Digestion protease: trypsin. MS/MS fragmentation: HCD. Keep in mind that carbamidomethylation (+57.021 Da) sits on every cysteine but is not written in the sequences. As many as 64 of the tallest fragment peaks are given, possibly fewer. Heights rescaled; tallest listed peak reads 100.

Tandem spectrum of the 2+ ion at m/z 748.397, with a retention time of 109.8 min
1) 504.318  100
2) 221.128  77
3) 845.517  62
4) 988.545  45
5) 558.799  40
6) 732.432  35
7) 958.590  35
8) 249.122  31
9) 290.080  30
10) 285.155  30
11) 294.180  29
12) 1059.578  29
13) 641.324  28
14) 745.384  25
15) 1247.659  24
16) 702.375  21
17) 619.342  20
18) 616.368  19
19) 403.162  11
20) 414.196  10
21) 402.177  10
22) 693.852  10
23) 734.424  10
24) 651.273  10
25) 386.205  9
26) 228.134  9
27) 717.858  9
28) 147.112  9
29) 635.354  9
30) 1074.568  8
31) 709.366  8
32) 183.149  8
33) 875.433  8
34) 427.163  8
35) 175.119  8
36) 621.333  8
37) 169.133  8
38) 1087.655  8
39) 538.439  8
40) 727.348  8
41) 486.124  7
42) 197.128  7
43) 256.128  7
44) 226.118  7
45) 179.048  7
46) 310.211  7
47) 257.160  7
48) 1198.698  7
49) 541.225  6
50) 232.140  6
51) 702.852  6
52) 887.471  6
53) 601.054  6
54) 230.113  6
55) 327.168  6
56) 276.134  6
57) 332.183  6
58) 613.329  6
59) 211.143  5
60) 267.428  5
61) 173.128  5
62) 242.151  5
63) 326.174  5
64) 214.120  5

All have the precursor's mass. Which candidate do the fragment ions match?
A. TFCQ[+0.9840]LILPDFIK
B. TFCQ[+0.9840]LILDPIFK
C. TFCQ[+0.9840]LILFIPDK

B - TFCQ[+0.9840]LILDPIFK.

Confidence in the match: very strong, 99%
Fragment matches: y1 at 147.112, int PI-28 at 183.149, int PI at 211.143, a2 at 221.128, b2 at 249.122, int CQ[+0.9840] at 290.080, y2 at 294.180, int CQ[+0.9840]L at 403.162, y4 at 504.318, y5 at 619.342, b5 at 651.273, y6 at 732.432, y7 at 845.517, y8 at 958.590, y9 at 1087.655, y10 at 1247.659